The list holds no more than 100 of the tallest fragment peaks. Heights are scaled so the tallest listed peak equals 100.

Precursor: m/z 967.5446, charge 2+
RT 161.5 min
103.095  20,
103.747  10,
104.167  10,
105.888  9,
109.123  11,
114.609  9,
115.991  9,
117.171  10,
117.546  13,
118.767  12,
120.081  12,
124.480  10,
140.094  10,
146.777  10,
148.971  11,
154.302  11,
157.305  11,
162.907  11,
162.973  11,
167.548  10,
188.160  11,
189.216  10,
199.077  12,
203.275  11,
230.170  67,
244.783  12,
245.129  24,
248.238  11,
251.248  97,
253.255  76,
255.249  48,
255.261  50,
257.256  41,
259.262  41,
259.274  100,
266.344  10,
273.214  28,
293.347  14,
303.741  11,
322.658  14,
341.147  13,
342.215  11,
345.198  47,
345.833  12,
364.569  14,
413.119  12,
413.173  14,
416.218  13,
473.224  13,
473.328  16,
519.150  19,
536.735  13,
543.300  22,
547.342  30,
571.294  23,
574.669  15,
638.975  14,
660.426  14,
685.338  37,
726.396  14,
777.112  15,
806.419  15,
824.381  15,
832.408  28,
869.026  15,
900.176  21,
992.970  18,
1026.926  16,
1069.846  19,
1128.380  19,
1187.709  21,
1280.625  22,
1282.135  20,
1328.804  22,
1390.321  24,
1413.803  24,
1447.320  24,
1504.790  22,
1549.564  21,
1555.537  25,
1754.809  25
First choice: (+229.16)-DPENFPFVVIGNK(+229.16) [0.90]
Calculated monoisotopic mass: 1933.0715 Da
Intensity explained: 16%
Bond coverage: 6 of 12
Neutral mass: 1933.075 Da
Residues the ladder does not order: P2-E3, P6-V9, G11-K13
Peak annotations: 120.08 is F immonium, 230.17 is whole tag, 345.20 is b1, 543.30 is a3, 547.34 is y3, 571.29 is b3, 660.43 is y4, 685.34 is b4, 832.41 is b5

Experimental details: Derived from Mytilus galloprovincialis. Sample conditions: run type: fraction series; material: hemocytes; tmt mix: 5 control and 5 Vibrio splendidus infected pools; fraction: high pH fraction 6. Protease for the digest: trypsin. Recorded on LTQ Orbitrap Elite.